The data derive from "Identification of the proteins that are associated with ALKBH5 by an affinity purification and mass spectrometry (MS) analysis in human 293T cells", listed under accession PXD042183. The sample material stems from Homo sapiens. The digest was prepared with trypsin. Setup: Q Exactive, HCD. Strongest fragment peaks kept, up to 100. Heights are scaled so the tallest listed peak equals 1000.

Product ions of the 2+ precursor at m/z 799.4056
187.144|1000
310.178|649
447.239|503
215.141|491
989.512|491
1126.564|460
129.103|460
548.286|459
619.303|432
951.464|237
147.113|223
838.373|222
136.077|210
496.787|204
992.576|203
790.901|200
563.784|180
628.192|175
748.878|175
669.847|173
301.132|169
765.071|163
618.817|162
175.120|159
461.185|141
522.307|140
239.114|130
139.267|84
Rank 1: TLEQHDNIVTHYK [99%]
Formula: C70H108N20O23
Precursor error: +4.4 ppm
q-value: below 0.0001
Taxon: Homo sapiens
Observed mass: 1596.797 Da
Peak assignments: 129.103 is y_1-H2O | 136.077 is imm. Y | 147.113 is y_1 | 187.144 is a_2 | 215.141 is b_2 | 239.114 is TH internal | 301.132 is HY internal | 310.178 is y_2 | 447.239 is y_3 | 548.286 is y_4 | 563.784 is y_9^2 | 618.817 is y_10-H2O^2 | 619.303 is y_10-NH3^2 | 748.878 is y_12^2 | 790.901 is parent-NH3^2 | 838.373 is b_7 | 951.464 is b_8 | 989.512 is y_8 | 1126.564 is y_9